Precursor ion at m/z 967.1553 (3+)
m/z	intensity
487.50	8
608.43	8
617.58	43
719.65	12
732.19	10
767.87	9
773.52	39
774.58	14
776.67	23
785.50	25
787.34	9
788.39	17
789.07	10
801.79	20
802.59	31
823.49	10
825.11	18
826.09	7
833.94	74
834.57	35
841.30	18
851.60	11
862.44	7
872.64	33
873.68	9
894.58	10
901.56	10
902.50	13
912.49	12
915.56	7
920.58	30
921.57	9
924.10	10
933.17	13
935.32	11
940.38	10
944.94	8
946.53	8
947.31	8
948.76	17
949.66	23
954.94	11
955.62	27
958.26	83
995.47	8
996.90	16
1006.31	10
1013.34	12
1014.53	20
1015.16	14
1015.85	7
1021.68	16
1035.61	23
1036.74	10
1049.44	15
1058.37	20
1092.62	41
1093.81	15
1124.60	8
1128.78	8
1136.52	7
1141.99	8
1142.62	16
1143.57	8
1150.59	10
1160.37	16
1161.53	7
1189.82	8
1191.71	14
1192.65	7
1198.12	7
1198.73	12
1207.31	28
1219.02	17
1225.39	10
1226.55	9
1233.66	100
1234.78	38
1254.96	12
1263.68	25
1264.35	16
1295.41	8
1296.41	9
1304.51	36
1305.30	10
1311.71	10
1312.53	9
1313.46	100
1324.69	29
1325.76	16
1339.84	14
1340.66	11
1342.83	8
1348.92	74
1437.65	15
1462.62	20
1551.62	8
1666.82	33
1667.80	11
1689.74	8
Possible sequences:
1) YNADGSLNKDFVLNDPTYSGQILVAGK (0.99)
Modified residues: none
Calculated monoisotopic mass: 2898.4400 Da
Bonds covered: 14 of 26
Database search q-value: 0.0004
Protein: 3-isopropylmalate dehydratase small subunit (leuD, A0A0P0FCJ6)
Location: 52-78
Measured neutral mass: 2898.444 Da
Order not shown by the fragments: Y1-N2, A3-D4, G5-V12, P16-T17, G20-Q21, G26-K27
Identified fragments:
| m/z | ion |
|---|---|
| 487.50 | y5+ |
| 617.58 | y12++ |
| 719.65 | b13++ |
| 732.19 | y14++ |
| 776.67 | b14++ |
| 785.50 | y8+ |
| 825.11 | b15-H2O++ |
| 833.94 | b15++ |
| 872.64 | y9+ |
| 873.68 | y9+ 13C |
| 924.10 | b17-H2O++ |
| 933.17 | b17++ |
| 1014.53 | b18++ |
| 1035.61 | y10+ |
| 1036.74 | y10+ 13C |
| 1058.37 | b19++ |
| 1150.59 | b21++ |
| 1198.12 | b22-H2O++ |
| 1207.31 | b22++ |
| 1219.02 | y23++ |
| 1233.66 | y12+ |
| 1234.78 | y12+ 13C |
| 1263.68 | b23++ |
| 1311.71 | y25++ |
| 1313.46 | b24++ |
| 1324.69 | b12+ |
| 1325.76 | b12+ 13C |
| 1339.84 | b25-H2O++ |
| 1348.92 | b25++ |
| 1666.82 | b15+ |
| 1667.80 | b15+ 13C |

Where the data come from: The material is from Bacteroides thetaiotaomicron. Recorded for this sample: strain: 3731. Proteins were cut into peptides with trypsin. The measurements used LTQ Orbitrap Classic as the mass spectrometer and CID for fragmentation. Fragment m/z values are accurate only to about 0.5.